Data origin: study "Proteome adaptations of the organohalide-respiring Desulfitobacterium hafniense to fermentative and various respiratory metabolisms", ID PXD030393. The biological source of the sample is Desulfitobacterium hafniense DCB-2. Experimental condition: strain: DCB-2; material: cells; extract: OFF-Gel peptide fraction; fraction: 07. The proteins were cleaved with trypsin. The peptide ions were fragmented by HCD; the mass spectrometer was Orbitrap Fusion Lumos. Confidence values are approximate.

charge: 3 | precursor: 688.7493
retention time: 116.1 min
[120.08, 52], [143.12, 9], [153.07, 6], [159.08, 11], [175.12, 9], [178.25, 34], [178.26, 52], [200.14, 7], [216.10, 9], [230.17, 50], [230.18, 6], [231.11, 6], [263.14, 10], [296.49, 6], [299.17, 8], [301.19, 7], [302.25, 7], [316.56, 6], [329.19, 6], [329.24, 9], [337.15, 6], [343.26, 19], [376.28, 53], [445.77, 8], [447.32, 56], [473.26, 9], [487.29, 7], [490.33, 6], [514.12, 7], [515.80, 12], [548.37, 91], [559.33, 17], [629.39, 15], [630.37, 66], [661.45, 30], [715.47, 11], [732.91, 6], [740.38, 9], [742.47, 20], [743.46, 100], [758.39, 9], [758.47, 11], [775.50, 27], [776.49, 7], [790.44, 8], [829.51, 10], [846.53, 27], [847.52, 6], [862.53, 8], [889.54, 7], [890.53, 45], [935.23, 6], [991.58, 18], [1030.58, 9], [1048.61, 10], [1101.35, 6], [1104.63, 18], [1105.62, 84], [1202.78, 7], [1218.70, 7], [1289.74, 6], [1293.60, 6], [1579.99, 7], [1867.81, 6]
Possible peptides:
1) [TMT6plex]-ISQ[Deamidated]ALFTGGIANLTAK[TMT6plex] (confidence 98%)
Modified residues: a TMT 6/10/11-plex tag on the N-terminus, deamidation on Q3 and a TMT 6/10/11-plex tag on K16; Theoretical neutral mass: 2063.2032 Da; Explained intensity: 69%; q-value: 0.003; From protein: Tyrosine--tRNA ligase (tyrS, B8G0N6); Residues: 319-334
Fragment annotation: 120.08 (imm F) | 159.08 (int. TG) | 216.10 (int. TGG) | 230.17 (whole tag) | 299.17 (int. IAN) | 329.19 (int. NLT) | 343.26 (b1) | 376.28 (y1) | 447.32 (y2) | 548.37 (y3) | 559.33 (b3) | 630.37 (b4) | 661.45 (y4) | 715.47 (a5) | 743.46 (b5) | 758.47 (y5-NH3) | 775.50 (y5) | 829.51 (y6-NH3) | 846.53 (y6) | 862.53 (a6) | 890.53 (b6) | 991.58 (b7) | 1030.58 (b8-H2O) | 1048.61 (b8) | 1105.62 (b9) | 1218.70 (b10) | 1289.74 (b11)